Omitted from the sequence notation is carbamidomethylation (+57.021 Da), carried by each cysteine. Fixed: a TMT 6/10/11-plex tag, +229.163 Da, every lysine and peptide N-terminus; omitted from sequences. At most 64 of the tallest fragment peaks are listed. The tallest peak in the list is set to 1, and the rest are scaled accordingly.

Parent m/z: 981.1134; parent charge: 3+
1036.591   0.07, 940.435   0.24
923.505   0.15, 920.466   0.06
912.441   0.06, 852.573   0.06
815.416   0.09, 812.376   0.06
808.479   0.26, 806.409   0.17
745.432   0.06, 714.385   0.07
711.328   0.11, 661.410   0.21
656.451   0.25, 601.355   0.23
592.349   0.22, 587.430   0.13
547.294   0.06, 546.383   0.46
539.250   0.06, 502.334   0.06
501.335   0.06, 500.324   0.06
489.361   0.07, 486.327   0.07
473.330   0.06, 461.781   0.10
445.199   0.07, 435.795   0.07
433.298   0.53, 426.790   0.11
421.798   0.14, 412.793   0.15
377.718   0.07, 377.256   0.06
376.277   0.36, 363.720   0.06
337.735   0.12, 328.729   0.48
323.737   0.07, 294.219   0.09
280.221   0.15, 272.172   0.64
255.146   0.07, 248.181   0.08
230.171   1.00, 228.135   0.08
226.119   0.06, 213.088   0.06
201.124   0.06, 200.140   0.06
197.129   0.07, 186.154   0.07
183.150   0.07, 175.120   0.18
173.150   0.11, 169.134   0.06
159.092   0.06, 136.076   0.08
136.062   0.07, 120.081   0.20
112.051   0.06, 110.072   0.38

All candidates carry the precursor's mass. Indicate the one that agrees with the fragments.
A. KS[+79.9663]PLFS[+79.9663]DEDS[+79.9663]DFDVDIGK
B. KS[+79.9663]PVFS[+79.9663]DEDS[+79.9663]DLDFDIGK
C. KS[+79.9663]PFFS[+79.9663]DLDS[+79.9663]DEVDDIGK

B, sequence KS[+79.9663]PVFS[+79.9663]DEDS[+79.9663]DLDFDIGK. b and y ions that find a matching peak: 7 for A, 10 for B and 7 for C.

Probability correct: 99%
Peak labels:
ion	m/z
y1	376.277
y2	433.298
y3	546.383
y4	661.410
y5	808.479
y6	923.505
y7	1036.591
b1	587.430
b1++	294.219
b2++	377.718
b2-H3PO4	656.451
b2-H3PO4++	328.729
b3-H3PO4++	377.256
b4-H3PO4	852.573
b4-H3PO4++	426.790
b5-H3PO4++	500.324
imm(F)	120.081
tag ion	230.171